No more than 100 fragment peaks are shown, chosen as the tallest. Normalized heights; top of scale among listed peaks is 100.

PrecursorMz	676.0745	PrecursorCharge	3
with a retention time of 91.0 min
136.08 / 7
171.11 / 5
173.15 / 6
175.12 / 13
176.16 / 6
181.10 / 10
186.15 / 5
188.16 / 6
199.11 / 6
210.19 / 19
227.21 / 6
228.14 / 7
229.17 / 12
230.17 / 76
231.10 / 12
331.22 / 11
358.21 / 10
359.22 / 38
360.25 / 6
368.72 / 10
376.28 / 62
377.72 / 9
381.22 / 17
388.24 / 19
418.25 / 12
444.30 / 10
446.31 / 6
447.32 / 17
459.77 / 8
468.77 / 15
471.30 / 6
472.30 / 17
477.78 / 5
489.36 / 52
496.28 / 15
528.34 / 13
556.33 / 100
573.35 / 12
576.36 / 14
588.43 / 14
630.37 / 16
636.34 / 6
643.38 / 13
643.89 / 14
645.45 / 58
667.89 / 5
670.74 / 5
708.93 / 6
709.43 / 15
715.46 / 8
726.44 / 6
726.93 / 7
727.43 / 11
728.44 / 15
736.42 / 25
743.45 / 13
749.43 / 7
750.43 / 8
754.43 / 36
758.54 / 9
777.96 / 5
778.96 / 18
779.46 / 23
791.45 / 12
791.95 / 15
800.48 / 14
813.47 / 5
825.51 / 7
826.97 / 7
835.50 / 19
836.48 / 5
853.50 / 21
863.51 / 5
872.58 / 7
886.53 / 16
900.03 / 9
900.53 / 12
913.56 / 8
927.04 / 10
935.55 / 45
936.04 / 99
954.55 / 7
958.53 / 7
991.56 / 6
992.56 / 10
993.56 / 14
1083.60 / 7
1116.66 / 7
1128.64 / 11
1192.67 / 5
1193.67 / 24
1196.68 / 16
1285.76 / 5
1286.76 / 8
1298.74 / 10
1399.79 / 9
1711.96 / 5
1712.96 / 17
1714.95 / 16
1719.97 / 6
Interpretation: (tmt)-GTPAPTVTEANLGVIK(tmt)
ID confidence: high, 99%
Lower-ranked matches: none
Modified residues: a TMT 6/10/11-plex tag on the N-terminus and a TMT 6/10/11-plex tag on K16
Mass error: +6.9 ppm
Intensity explained: 35%
Bonds covered: 12 of 15
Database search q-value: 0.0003
Protein: Carbon monoxide dehydrogenase (Dhaf_3792, B8FRP8)
Protein positions: 235-250
Neutral mass: 2025.202 Da
Fragment annotation: 230.17 = whole tag, 360.25 = a2, 376.28 = y1, 388.24 = b2, 489.36 = y2, 528.34 = a4, 556.33 = b4, 588.43 = y3, 645.45 = y4, 726.44 = a6, 727.43 = y12-NH3^2, 736.42 = b6-H2O, 754.43 = b6, 758.54 = y5, 825.51 = a7, 853.50 = b7, 872.58 = y6, 954.55 = b8, 1083.60 = b9

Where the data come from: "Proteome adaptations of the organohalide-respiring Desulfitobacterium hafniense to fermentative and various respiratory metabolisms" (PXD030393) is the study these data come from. The material is from Desulfitobacterium hafniense DCB-2. Sample conditions: strain: DCB-2; material: cells; extract: OFF-Gel peptide fraction; fraction: 07. Proteins were proteolysed with trypsin. The measurements used Orbitrap Fusion Lumos as the mass spectrometer and HCD for fragmentation.